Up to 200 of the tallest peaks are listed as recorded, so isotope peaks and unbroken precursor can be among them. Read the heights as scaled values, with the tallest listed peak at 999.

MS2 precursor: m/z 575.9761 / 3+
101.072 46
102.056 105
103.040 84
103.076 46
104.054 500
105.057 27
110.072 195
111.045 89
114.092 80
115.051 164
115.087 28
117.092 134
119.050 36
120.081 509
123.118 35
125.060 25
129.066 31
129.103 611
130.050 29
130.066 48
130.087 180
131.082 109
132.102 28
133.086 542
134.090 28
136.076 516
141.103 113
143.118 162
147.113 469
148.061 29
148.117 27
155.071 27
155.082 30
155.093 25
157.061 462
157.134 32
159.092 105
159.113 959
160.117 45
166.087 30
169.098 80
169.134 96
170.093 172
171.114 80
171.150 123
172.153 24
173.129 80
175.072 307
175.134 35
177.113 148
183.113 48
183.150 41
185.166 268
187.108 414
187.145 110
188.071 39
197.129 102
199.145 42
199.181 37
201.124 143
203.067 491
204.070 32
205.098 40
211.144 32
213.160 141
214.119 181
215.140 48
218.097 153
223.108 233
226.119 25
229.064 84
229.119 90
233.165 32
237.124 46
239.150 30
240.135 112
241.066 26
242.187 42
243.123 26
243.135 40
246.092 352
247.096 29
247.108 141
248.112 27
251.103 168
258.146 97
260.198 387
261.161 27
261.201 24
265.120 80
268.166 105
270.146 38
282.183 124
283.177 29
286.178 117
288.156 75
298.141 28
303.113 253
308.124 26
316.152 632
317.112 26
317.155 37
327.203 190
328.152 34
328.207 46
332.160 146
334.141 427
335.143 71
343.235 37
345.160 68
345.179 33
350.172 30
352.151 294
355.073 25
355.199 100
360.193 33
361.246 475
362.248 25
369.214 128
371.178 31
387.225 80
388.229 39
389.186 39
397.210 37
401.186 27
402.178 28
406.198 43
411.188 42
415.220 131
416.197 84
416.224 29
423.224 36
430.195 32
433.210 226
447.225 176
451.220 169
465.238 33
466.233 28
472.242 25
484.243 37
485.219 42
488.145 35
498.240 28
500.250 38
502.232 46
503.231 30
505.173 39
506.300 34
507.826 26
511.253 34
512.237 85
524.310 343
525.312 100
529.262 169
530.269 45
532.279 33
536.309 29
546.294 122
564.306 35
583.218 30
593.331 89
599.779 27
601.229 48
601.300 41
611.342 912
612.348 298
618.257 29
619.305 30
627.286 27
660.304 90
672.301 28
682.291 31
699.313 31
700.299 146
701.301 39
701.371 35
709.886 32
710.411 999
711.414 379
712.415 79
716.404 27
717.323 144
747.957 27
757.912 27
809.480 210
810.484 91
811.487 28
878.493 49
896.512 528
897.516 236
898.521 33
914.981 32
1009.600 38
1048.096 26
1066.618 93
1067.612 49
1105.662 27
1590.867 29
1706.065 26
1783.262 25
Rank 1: SDLVNMGISVVSYTLK (firm)
PTMs: none; Molecular formula: C76H128N18O25S; Calculated mass: 1724.9019 Da; Backbone bonds with an ion: 14 of 15; Protein: Flotillin-1 (FLOT1, O75955); Residues: 137-152; Observed mass: 1724.906 Da; Order taken from the database: S1-D2
Fragment ions:
imm M: 104.05
imm M M+1: 105.06
y1-H2O: 129.10
y1-NH3: 130.09
imm Y: 136.08
GI-CO internal: 143.12
y1: 147.11
y1 M+1: 148.12
SV-CO internal: 159.11
SV-CO internal M+1: 160.12
SV-H2O internal: 169.10
GI internal: 171.11
VV-CO internal: 171.15
VV-CO internal M+1: 172.15
IS-CO internal: 173.13
a2: 175.07
IS-H2O internal: 183.11
LV-CO internal: 185.17
SV internal: 187.11
TL-CO internal: 187.15
TL-H2O internal: 197.13
VV internal: 199.15
IS internal: 201.12
b2: 203.07
b2 M+1: 204.07
LV internal: 213.16
VN internal: 214.12
TL internal: 215.14
NM-CO internal: 218.10
SY-CO internal: 223.11
DL internal: 229.12
YT-CO internal: 237.12
GIS-H2O internal: 240.14
y2-H2O: 242.19
NM internal: 246.09
NM internal M+1: 247.10
YT-H2O internal: 247.11
YT-H2O internal M+1: 248.11
SY internal: 251.10
GIS internal: 258.15
y2: 260.20
y2 M+1: 261.20
YT internal: 265.12
SVV-H2O internal: 268.17
SVV internal: 286.18
a3: 288.16
b3-H2O: 298.14
NMG internal: 303.11
b3: 316.15
b3 M+1: 317.16
LVN internal: 327.20
LVN internal M+1: 328.21
VSY-H2O internal: 332.16
SYT-H2O internal: 334.14
SYT-H2O internal M+1: 335.14
y3-H2O: 343.24
VNM internal: 345.16
VSY internal: 350.17
SYT internal: 352.15
y3: 361.25
y3 M+1: 362.25
a4: 387.23
a4 M+1: 388.23
MGIS internal: 389.19
b4-H2O: 397.21
b4: 415.22
NMGI internal: 416.20
b4 M+1: 416.22
VSYT internal: 451.22
SYTL internal: 465.24
y4-H2O: 506.30
b5-H2O: 511.25
b5-NH3: 512.24
y4: 524.31
y4 M+1: 525.31
b5: 529.26
b5 M+1: 530.27
y5-H2O: 593.33
y5: 611.34
y5 M+1: 612.35
b6: 660.30
b7-H2O: 699.31
b7-NH3: 700.30
b7-NH3 M+1: 701.30
y6: 710.41
y6 M+1: 711.41
y6 M+2: 712.42
b7: 717.32
y7: 809.48
y7 M+1: 810.48
y7 M+2: 811.49
y8-H2O: 878.49
y8: 896.51
y8 M+1: 897.52
y8 M+2: 898.52
y9: 1009.60
y10: 1066.62
y10 M+1: 1067.61

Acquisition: This one is from Homo sapiens. Fragmentation was carried out by HCD.